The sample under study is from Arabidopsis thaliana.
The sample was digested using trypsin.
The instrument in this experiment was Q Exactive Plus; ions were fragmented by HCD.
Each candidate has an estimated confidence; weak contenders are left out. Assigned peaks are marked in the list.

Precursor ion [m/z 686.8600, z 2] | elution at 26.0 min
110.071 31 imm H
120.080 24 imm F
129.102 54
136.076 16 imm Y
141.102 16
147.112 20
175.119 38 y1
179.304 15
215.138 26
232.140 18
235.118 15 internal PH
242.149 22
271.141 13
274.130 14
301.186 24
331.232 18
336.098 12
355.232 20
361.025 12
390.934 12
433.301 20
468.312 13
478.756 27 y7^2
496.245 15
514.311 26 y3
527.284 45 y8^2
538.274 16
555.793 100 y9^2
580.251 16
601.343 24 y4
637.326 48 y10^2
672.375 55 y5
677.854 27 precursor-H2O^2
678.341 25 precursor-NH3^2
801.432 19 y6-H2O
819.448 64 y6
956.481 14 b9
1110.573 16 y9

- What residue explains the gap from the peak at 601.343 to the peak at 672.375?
  gap=71.032; residue=alanine (A); residue mass=71.037

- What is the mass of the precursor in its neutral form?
  Neutral mass = 2 × (m/z − 1.00728) = 1371.705 Da.

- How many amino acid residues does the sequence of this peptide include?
  Residues: 11.

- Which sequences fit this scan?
  1. VYGPHFASPK(gg)R	99%

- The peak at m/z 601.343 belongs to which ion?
  For m/z 601.343, the assignment is y4: the last 4 residues (SPKR), charge 1+.

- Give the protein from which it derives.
  Glutathione S-transferase F9 (GSTF9, O80852), residues 5 to 15.

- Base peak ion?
  Identity of m/z 555.793: y9^2 - the last 9 residues (GPHFASPKR), charge 2+.